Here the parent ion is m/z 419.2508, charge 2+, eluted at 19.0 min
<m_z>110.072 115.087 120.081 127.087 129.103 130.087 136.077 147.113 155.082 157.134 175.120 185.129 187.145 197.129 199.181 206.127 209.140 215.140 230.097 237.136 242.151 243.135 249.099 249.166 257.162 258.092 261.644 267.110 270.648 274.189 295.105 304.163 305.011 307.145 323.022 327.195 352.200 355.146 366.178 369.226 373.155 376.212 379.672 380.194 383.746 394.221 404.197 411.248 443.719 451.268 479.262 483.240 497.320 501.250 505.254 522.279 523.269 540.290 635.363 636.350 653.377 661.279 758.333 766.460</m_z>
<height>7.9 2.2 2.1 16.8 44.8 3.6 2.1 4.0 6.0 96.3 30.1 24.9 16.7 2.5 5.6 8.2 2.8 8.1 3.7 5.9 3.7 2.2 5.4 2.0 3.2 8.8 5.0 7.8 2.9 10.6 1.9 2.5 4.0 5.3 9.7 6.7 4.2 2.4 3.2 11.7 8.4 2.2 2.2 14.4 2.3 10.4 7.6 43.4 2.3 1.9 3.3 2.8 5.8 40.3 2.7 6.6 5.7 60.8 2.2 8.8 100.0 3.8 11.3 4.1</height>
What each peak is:
y1 +R	175.120
y2 +V	274.189
y3 +H	411.248
y4 +E	540.290
y4^2+	270.648
y5 +I	653.377
y5^2+	327.195
y6 +I	766.460
b2 +AI	185.129
y2-NH3	257.162
y3-NH3	394.221
y4-H2O	522.279
y4-NH3	523.269
y4-H2O^2+	261.644
y5-H2O	635.363
y5-NH3	636.350
a2	157.134
internal HV-CO	209.140
internal IE-CO	215.140
internal HV	237.136
internal IE	243.135
internal EH-H2O	249.099
internal EH	267.110
internal EHV	366.178
internal IEH	380.194
internal IEHV	479.262
H immonium	110.072
Peptide call: AIIEHVR
Reliability: high, 99%
PTMs: none | Molecular formula: C37H64N12O10 | Precursor error: +0.3 ppm | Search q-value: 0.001 | Protein: Staphylococcal nuclease domain-containing protein 1 (Tudor-SN, Q9W0S7) | Position in protein: 199-205 | Residues the ladder does not order: none

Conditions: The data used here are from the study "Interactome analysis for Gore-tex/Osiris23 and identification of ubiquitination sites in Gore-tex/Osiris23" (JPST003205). The sample analysed here came from Drosophila melanogaster. S2 cells transfected with HA- or Flag-tagged Gox; RIPA lysis; immunoprecipitation with antibody magnetic beads; digestion; nanoLC C18 with LTQ-Orbitrap Velos Pro (CID, experiment 1) or Orbitrap Eclipse with Aurora column (HCD, experiments 2-3), data-dependent. Sample details: strain: Schneider 2 (S2) cells; material: cultured cells; medium: Sf-900II serum-free medium. The peptides come from proteins digested with trypsin.